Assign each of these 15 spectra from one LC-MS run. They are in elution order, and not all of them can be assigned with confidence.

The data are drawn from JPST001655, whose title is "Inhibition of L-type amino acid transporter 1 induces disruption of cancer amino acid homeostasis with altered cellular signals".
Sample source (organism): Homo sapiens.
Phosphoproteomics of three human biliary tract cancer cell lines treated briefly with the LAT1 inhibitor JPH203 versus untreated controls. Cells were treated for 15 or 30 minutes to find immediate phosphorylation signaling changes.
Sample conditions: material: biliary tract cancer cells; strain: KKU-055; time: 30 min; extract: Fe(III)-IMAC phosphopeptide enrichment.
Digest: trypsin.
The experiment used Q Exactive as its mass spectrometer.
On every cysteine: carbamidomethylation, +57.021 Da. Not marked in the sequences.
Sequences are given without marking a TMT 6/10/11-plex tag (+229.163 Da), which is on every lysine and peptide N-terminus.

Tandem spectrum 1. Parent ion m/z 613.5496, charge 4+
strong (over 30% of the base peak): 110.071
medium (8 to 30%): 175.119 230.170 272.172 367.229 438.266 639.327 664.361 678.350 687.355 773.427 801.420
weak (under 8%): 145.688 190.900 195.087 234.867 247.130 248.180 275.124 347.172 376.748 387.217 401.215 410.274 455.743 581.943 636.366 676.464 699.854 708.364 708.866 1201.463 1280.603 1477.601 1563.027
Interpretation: HAPEHHPGHGDRLS(ph)PGERR, good
Neutral mass: 2450.169 Da
Order not shown by the fragments: P3-E4, H6-R18
What each peak is:
mz,ion
175.119,y1
367.229,b1
438.266,b2
664.361,b4
801.420,b5
401.215,b5^2+
708.364,y13-H3PO4^2+
410.274,a2
636.366,a4
773.427,a5
195.087,internal-GH
247.130,internal-HH-CO
275.124,internal-HH
110.071,imm H
230.170,tag ion
708.866,y13-H3PO4^2+ M+1

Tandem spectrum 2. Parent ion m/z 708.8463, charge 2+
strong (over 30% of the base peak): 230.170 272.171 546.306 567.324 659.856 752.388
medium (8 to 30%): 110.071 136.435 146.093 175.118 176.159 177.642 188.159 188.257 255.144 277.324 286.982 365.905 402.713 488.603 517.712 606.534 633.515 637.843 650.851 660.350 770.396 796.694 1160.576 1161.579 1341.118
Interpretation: TTNHS(ph)PPTPR, good
Neutral mass: 1415.678 Da
Order not shown by the fragments: T1-N3, H4-S5, P6-T8
What each peak is:
mz,ion
175.118,y1
272.171,y2
567.324,y5
546.306,b3
255.144,y2-NH3
752.388,b5-H3PO4
659.856,prec-H3PO4^2+
110.071,imm H
230.170,tag ion

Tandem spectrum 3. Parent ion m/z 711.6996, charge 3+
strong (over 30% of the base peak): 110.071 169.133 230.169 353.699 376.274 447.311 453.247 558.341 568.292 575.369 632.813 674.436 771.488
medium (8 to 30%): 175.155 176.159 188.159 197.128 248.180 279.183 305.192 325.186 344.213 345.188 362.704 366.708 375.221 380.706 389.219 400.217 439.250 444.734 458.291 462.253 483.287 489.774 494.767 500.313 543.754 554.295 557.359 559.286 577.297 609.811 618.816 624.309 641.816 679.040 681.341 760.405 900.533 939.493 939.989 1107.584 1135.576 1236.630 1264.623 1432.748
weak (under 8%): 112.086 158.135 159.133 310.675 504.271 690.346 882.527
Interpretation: NRHS(ph)AQTEEPVQAK, firm
Neutral mass: 2132.077 Da
Order not shown by the fragments: H3-E8
What each peak is:
mz,ion
376.274,y1
447.311,y2
575.369,y3
674.436,y4
771.488,y5
900.533,y6
344.213,b1
500.313,b2
557.359,y3-H2O
558.341,y3-NH3
882.527,y6-H2O
483.287,b2-NH3
310.675,b3-NH3^2+
353.699,b4-H3PO4^2+
389.219,b5-H3PO4^2+
453.247,b6-H3PO4^2+
543.754,b7-H2O^2+
1135.576,b8-H3PO4
568.292,b8-H3PO4^2+
1264.623,b9-H3PO4
632.813,b9-H3PO4^2+
681.341,b10-H3PO4^2+
679.040,prec-H3PO4^3+
169.133,internal-PV-CO
197.128,internal-PV
325.186,internal-PVQ
110.071,imm H
112.086,imm R-NH3
230.169,tag ion

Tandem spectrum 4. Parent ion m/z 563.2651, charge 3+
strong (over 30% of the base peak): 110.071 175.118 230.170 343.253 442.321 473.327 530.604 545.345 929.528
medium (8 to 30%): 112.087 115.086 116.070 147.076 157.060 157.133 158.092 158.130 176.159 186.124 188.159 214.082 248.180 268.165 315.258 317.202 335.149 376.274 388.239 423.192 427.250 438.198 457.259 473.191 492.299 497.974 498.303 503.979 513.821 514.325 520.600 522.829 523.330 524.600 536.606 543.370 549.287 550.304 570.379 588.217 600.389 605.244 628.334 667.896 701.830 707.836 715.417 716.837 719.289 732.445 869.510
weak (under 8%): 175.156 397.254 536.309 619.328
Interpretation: LVTGDRNNSS(ph)CR, fair; LVTGDRNNS(ph)SCR, speculative
The peaks do not settle the modification site.
Neutral mass: 1686.773 Da
What each peak is, taking the likeliest candidate:
mz,ion
175.118,y1
335.149,y2
343.253,b1
442.321,b2
543.370,b3
600.389,b4
715.417,b5
550.304,b8^2+
158.092,y1-NH3
605.244,y5-H3PO4
719.289,y6-H3PO4
438.198,y7-H3PO4^2+
628.334,b10-H3PO4^2+
315.258,a1
530.604,prec-H3PO4^3+
112.087,imm R-NH3
230.170,tag ion

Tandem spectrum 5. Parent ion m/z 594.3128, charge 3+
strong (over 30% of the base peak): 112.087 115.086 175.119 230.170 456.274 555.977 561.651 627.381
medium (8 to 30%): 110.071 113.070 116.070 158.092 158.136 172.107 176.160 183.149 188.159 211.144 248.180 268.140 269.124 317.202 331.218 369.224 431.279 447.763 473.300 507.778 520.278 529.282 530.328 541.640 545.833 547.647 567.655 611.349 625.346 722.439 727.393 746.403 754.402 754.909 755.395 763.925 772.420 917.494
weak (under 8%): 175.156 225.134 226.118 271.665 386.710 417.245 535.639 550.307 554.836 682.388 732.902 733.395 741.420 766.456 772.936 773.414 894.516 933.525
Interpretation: SRS(ph)TEQRPLLER, good; SRST(ph)EQRPLLER, speculative
The peaks do not settle the modification site.
Neutral mass: 1779.917 Da
Order not shown by the fragments: S3-E5, Q6-R7, L10-E11
What each peak is, taking the likeliest candidate:
mz,ion
175.119,y1
417.245,y3
530.328,y4
627.381,y5
456.274,y7^2+
317.202,b1
473.300,b2
158.092,y1-NH3
766.456,y6-NH3
894.516,y7-NH3
447.763,y7-NH3^2+
271.665,b3-H3PO4^2+
772.420,b5-H3PO4
386.710,b5-H3PO4^2+
561.651,prec-H3PO4^3+
112.087,imm R-NH3
230.170,tag ion

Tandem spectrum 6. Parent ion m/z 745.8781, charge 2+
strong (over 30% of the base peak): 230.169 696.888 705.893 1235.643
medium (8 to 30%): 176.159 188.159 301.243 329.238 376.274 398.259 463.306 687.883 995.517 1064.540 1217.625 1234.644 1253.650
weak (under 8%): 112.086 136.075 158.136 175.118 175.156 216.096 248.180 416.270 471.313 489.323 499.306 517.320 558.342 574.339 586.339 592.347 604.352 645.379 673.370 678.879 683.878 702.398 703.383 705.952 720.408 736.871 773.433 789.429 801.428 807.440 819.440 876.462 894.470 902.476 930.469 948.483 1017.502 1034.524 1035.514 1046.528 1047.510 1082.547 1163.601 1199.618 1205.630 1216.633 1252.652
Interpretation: VS(ph)TSSQESK, fair; VST(ph)SSQESK, speculative; VSTS(ph)SQESK, speculative
The peaks do not settle the modification site.
Neutral mass: 1489.742 Da
What each peak is, taking the likeliest candidate:
mz,ion
376.274,y1
463.306,y2
592.347,y3
720.408,y4
807.440,y5
894.470,y6
995.517,y7
329.238,b1
574.339,y3-H2O
702.398,y4-H2O
703.383,y4-NH3
789.429,y5-H2O
876.462,y6-H2O
1064.540,y8-H3PO4
398.259,b2-H3PO4
499.306,b3-H3PO4
586.339,b4-H3PO4
673.370,b5-H3PO4
801.428,b6-H3PO4
930.469,b7-H3PO4
1017.502,b8-H3PO4
301.243,a1
696.888,prec-H3PO4^2+
736.871,prec-H2O^2+
216.096,internal-SQ
230.169,tag ion

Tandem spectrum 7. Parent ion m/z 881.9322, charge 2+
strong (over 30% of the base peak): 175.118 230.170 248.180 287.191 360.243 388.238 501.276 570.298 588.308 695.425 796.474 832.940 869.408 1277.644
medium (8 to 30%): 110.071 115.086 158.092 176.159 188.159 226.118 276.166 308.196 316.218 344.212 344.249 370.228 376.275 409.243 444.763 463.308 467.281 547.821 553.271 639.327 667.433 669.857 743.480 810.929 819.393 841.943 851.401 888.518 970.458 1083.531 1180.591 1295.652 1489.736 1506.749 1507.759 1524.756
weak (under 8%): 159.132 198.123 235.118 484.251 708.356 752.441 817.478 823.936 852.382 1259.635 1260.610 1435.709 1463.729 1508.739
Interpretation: GTPPLTPSDS(ph)PQTR, tentative; GTPPLTPS(ph)DSPQTR, tentative
The peaks do not settle the modification site.
Neutral mass: 1761.850 Da
What each peak is, taking the likeliest candidate:
mz,ion
175.118,y1
276.166,y2
501.276,y4
287.191,b1
388.238,b2
695.425,b5
796.474,b6
158.092,y1-NH3
484.251,y4-NH3
570.298,y5-H3PO4
869.408,y8-H3PO4
970.458,y9-H3PO4
1083.531,y10-H3PO4
1180.591,y11-H3PO4
1277.644,y12-H3PO4
639.327,y12-H3PO4^2+
370.228,b2-H2O
467.281,b3-H2O
360.243,a2
667.433,a5
832.940,prec-H3PO4^2+
198.123,internal-PQ-CO
226.118,internal-PQ
308.196,internal-PPL
409.243,internal-TPPL
230.170,tag ion

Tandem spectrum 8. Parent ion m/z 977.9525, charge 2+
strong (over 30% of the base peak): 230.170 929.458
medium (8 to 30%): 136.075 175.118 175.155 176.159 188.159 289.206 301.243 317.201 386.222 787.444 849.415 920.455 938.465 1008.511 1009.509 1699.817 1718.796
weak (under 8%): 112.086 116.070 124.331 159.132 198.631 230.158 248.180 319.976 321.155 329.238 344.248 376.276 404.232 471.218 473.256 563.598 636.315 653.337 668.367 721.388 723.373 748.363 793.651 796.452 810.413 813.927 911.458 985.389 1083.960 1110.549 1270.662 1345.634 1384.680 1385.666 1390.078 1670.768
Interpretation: SSS(ph)SSTTPTSANSLYR, fair; SSSSSTT(ph)PTSANSLYR, speculative; SS(ph)SSSTTPTSANSLYR, speculative; SSSS(ph)STTPTSANSLYR, speculative
The peaks do not settle the modification site.
Neutral mass: 1953.890 Da
What each peak is, taking the likeliest candidate:
mz,ion
175.118,y1
723.373,y6
810.413,y7
911.458,y8
1008.511,y9
1384.680,y13
317.201,b1
404.232,b2
321.155,y2-NH3
386.222,b2-H2O
473.256,b3-H3PO4
748.363,b6-H3PO4
849.415,b7-H3PO4
289.206,a1
471.218,internal-PTSAN
112.086,imm R-NH3
136.075,imm Y
230.170,tag ion
1009.509,y9 M+1

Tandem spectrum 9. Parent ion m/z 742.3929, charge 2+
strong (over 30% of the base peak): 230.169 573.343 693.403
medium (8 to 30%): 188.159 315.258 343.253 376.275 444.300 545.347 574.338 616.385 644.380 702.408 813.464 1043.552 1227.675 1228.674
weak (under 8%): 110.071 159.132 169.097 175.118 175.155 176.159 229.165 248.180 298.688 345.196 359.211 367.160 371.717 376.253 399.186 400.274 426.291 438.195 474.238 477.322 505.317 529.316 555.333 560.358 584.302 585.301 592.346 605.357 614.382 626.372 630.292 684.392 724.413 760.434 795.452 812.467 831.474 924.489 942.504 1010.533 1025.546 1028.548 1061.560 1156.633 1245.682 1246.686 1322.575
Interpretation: ITEAPAS(ph)EK, firm
Neutral mass: 1482.771 Da
Order not shown by the fragments: P5-A6
What each peak is:
mz,ion
376.275,y1
505.317,y2
343.253,b1
444.300,b2
573.343,b3
644.380,b4
812.467,b6
574.338,y3-H3PO4
371.717,y5-H3PO4^2+
813.464,y6-H3PO4
942.504,y7-H3PO4
1043.552,y8-H3PO4
426.291,b2-H2O
555.333,b3-H2O
626.372,b4-H2O
1010.533,b8-H3PO4
315.258,a1
545.347,a3
616.385,a4
693.403,prec-H3PO4^2+
169.097,internal-AP
399.186,internal-TEAP
230.169,tag ion

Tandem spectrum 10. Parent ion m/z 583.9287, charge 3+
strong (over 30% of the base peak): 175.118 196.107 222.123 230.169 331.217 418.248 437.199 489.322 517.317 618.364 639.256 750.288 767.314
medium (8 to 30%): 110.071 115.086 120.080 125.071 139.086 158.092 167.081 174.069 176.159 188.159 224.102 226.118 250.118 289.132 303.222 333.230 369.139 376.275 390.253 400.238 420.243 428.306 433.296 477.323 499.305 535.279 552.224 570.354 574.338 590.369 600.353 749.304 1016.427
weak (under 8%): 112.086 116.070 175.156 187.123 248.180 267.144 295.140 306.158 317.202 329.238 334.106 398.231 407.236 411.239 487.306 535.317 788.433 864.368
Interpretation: TSVTTS(ph)PQSDMMR, good; TSVTT(ph)SPQSDMMR, speculative
The peaks do not settle the modification site.
Neutral mass: 1748.764 Da
Order not shown by the fragments: T5-S6
What each peak is, taking the likeliest candidate:
mz,ion
175.118,y1
306.158,y2
437.199,y3
552.224,y4
639.256,y5
767.314,y6
864.368,y7
331.217,b1
418.248,b2
517.317,b3
618.364,b4
158.092,y1-NH3
289.132,y2-NH3
749.304,y6-H2O
750.288,y6-NH3
400.238,b2-H2O
499.305,b3-H2O
600.353,b4-H2O
788.433,b6-H3PO4
303.222,a1
390.253,a2
489.322,a3
590.369,a4
226.118,internal-PQ
334.106,internal-SDM
112.086,imm R-NH3
230.169,tag ion

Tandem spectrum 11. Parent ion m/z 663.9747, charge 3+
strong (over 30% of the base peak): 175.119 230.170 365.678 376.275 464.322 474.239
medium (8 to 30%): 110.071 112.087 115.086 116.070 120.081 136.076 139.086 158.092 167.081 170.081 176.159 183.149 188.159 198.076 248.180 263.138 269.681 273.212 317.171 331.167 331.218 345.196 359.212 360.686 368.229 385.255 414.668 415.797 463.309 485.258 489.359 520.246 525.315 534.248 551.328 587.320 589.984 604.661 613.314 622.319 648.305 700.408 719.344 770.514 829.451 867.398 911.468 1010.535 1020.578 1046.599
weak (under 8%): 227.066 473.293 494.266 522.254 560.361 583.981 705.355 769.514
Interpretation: DCRS(ph)PGLLDTT(ph)PIR, tentative; DCRS(ph)PGLLDT(ph)TPIR, speculative
The peaks do not settle the modification site.
Neutral mass: 1988.902 Da
What each peak is, taking the likeliest candidate:
mz,ion
175.119,y1
385.255,y3
345.196,b1
331.167,b3^2+
414.668,b4^2+
158.092,y1-NH3
368.229,y3-NH3
365.678,b4-H3PO4^2+
613.314,b9-H3PO4^2+
112.087,imm R-NH3
230.170,tag ion

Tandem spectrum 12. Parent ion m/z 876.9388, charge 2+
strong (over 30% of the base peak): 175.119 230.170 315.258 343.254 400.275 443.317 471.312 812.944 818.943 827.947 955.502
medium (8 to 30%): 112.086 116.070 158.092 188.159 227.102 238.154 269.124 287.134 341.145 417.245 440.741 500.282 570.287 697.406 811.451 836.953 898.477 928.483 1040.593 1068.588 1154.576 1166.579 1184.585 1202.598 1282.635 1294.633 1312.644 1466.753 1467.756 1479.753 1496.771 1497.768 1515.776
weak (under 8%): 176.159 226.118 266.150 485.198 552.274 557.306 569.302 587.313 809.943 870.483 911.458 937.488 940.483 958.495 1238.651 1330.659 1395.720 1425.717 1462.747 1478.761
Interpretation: LGAPENSGIST(ph)LER, good; LGAPENSGIS(ph)TLER, speculative
The peaks do not settle the modification site.
Neutral mass: 1751.863 Da
Order not shown by the fragments: P4-E5, S10-T11, L12-E13
What each peak is, taking the likeliest candidate:
mz,ion
175.119,y1
417.245,y3
343.254,b1
400.275,b2
471.312,b3
697.406,b5
811.451,b6
898.477,b7
955.502,b8
1068.588,b9
158.092,y1-NH3
287.134,y2-NH3
500.282,y4-H3PO4
587.313,y5-H3PO4
958.495,y9-H3PO4
1184.585,y11-H3PO4
1312.644,y13-H3PO4
937.488,b8-H2O
1238.651,b11-H3PO4
315.258,a1
443.317,a3
870.483,a7
1040.593,a9
827.947,prec-H3PO4^2+
226.118,internal-GAP
227.102,internal-PE
341.145,internal-PEN
485.198,internal-PENSG
112.086,imm R-NH3
230.170,tag ion

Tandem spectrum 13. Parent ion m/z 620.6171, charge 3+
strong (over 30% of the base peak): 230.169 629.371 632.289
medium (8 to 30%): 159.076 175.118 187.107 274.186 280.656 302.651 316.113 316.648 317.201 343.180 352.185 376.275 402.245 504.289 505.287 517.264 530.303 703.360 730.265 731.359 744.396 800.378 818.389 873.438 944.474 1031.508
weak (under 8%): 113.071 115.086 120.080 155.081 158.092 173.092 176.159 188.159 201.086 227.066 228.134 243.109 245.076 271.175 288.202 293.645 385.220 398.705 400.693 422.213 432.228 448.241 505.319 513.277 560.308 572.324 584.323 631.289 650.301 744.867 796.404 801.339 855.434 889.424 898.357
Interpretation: SMS(ph)DVSAEDVQNLR, firm
Neutral mass: 1858.829 Da
Order not shown by the fragments: S3-D4
What each peak is:
mz,ion
175.118,y1
288.202,y2
402.245,y3
530.303,y4
629.371,y5
744.396,y6
873.438,y7
944.474,y8
1031.508,y9
317.201,b1
448.241,b2
730.265,b4
158.092,y1-NH3
271.175,y2-NH3
385.220,y3-NH3
513.277,y4-NH3
855.434,y7-H2O
517.264,b3-H3PO4
632.289,b4-H3PO4
731.359,b5-H3PO4
818.389,b6-H3PO4
898.357,b6-H2O
889.424,b7-H3PO4
159.076,internal-SA
173.092,internal-AE-CO
187.107,internal-VS
201.086,internal-AE
227.066,internal-ED-H2O
228.134,internal-VQ
243.109,internal-QN
245.076,internal-ED
316.113,internal-AED
230.169,tag ion

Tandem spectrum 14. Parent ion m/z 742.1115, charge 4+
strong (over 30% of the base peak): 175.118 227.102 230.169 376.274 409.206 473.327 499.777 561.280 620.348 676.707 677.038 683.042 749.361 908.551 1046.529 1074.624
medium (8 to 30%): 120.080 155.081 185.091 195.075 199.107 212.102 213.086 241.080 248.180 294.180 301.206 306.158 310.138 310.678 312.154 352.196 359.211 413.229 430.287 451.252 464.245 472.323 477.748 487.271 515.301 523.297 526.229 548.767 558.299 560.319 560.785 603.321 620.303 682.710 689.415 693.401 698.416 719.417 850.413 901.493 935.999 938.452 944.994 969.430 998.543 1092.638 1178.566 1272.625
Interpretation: EQFDTLT(ph)PEPPVDPNQEVPPGPPR, good
Neutral mass: 2964.417 Da
Order not shown by the fragments: F3-D4, L6-E17, P20-P23
What each peak is:
mz,ion
175.118,y1
523.297,y5
620.348,y6
310.678,y6^2+
719.417,y7
359.211,b1
487.271,b2
749.361,b4
850.413,b5
352.196,y3-NH3
603.321,y6-NH3
1046.529,b7-H3PO4
1272.625,b9-H3PO4
294.180,internal-PPV
312.154,internal-PVD
409.206,internal-PPVD
620.303,internal-PPVDPN
120.080,imm F
230.169,tag ion

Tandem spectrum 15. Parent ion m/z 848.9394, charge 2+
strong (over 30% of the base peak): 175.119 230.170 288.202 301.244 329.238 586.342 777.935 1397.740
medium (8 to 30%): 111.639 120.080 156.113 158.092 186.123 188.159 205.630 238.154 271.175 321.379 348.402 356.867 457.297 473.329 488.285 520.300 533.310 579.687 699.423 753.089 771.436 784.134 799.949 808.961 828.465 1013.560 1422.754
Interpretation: VQELETS(ph)LAELR, tentative; VQELET(ph)SLAELR, tentative
The peaks do not settle the modification site.
Neutral mass: 1695.864 Da
What each peak is, taking the likeliest candidate:
mz,ion
175.119,y1
288.202,y2
488.285,y4
329.238,b1
457.297,b2
586.342,b3
699.423,b4
828.465,b5
158.092,y1-NH3
271.175,y2-NH3
771.436,y7-H3PO4
1013.560,y9-H3PO4
301.244,a1
799.949,prec-H3PO4^2+
230.170,tag ion